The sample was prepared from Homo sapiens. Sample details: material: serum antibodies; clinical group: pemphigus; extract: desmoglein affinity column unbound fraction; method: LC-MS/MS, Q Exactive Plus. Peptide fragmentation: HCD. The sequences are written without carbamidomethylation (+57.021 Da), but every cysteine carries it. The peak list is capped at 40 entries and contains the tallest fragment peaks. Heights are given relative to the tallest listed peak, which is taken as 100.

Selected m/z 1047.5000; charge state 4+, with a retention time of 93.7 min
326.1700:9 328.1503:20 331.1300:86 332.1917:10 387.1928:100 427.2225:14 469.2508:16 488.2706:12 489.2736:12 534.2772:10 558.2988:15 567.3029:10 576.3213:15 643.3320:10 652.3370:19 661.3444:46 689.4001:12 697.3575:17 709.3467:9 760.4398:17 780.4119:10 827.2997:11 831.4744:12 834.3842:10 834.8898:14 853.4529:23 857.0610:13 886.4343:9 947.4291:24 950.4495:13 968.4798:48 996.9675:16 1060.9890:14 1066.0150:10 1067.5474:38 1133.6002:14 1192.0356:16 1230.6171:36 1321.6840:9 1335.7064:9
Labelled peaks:
326.1700,internal PEV
328.1503,internal TPE
332.1917,y3+
469.2508,y4+
534.2772,y10++
697.3575,y6+
709.3467,b6-NH3+
853.4529,y8+
968.4798,y9+
1066.0150,y18++
1067.5474,y10+
1230.6171,y11+
First choice: [+42.0106]-ISRTPEVTCVVVDVSQEDPEVQFNWYVDGVEVHNAK (low, 60%)
Neutral mass: 4185.971 Da